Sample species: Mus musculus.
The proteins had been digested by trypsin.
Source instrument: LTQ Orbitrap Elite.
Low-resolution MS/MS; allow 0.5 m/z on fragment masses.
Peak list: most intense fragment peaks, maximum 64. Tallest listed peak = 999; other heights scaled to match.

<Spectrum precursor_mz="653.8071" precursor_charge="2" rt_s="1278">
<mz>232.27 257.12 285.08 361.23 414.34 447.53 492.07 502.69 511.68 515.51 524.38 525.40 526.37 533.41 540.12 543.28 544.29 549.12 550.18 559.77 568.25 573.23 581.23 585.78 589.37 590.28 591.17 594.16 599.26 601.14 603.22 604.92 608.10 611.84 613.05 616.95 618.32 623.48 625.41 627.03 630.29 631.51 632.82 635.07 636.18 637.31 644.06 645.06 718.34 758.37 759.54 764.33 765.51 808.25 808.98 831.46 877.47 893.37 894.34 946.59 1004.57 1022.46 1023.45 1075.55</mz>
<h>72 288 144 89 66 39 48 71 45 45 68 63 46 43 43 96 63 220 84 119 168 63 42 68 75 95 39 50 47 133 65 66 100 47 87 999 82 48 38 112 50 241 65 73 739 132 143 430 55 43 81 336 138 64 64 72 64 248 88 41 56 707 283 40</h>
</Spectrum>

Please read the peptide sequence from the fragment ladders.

A neutral mass of 1305.600 Da follows from the precursor at m/z 653.8071 with charge 2+.

Series: y; read from: C-terminus; start: water plus a proton (19.018):
y 361.23: +342.21 = a gap that may be R + W (this step gives no order)
y 492.07: +130.84 = M
y 549.12: +57.05 = G
y 636.18: +87.06 = S
y 764.33: +128.15 = K/Q
y 893.37: +129.04 = E
y 1022.46: +129.09 = E
Intact peptide (MH+) less the final y ion: 284.15 = a gap that may be F + H, or H + M(+15.99), or K/Q + R (this step gives no order)

b series from the N-terminal end, starting value H+ (1.007):
b2 285.08: +284.07 = a gap that may be F + H, or H + M(+15.99), or K/Q + R (this step gives no order)
b4 543.28: +258.20 = a mass that would fit E + E
b6 758.37: +215.09 = a gap that may be K/Q + S, or N + T (this step gives no order)
b 1075.55: +317.18 = a gap that may be M + W (this step gives no order)
Gap between the last b ion and the whole peptide (MH+, less water): 213.05 = a gap that may be G + R, or N + V (this step gives no order)

The complement of y 361.23 lies 129.17 from b 1075.55: E

Reading, N- to C-terminus: <gap 284.07>EE(K/Q)SGME<gap 213.05> (unresolved stretches are given as masses).

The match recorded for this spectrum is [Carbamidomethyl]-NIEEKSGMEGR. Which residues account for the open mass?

284.07 Da is [Carbamidomethyl]-NI, whose residues add up to 284.148.
213.05 Da is GR, whose residues add up to 213.123.
The whole peptide comes to 1305.598 Da, against 1305.600 measured.

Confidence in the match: 85%
Peak labels:
ion	m/z
y6	636.18
y9	1022.46
prec-18^2	645.06
y7	764.33
a2	257.12
y9 M+1	1023.45
y8	893.37
y5	549.12
y10^2	568.25
b2	285.08
y7 M+1	765.51
y6 M+1	637.31
b4	543.28
y3	361.23
y8 M+1	894.34
y5 M+1	550.18
y6-18	618.32
y4	492.07
y9^2	511.68
b6	758.37
b9	1075.55